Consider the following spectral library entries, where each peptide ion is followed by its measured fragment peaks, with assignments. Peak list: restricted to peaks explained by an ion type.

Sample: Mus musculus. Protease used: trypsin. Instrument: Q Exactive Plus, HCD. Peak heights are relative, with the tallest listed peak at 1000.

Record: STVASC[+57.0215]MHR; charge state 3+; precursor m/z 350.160
690.281, 1000 (y5)
161.092, 727 (a2)
761.317, 704 (y6)
175.119, 601 (y1)
173.129, 569 (internal-TV-CO)
443.218, 497 (y3)
143.118, 479 (internal-VA-CO)
603.249, 454 (y4)
312.178, 409 (y2)
189.087, 383 (b2)
171.113, 301 (internal-VA)
183.113, 300 (internal-TV-H2O)
110.072, 195 (immonium H)
345.644, 180 (y5++)
381.162, 173 (y6++)
201.123, 153 (internal-TV)
131.081, 150 (internal-AS-CO)
133.043, 144 (immonium C(cam))
171.077, 138 (b2-H2O)
159.077, 138 (internal-AS)
74.061, 121 (immonium T)
104.053, 107 (immonium M)
302.129, 92 (y4++)
248.070, 87 (internal-SC[+57.0215])
112.087, 75 (immonium R-NH3)
270.144, 75 (b3-H2O)
743.303, 69 (y6-H2O)
295.153, 45 (y2-NH3)
673.255, 43 (y5-NH3)
336.639, 43 (y5-H2O++)
158.093, 36 (y1-NH3)
220.075, 35 (internal-SC[+57.0215]-CO)
672.269, 30 (y5-H2O)
ID confidence: 99%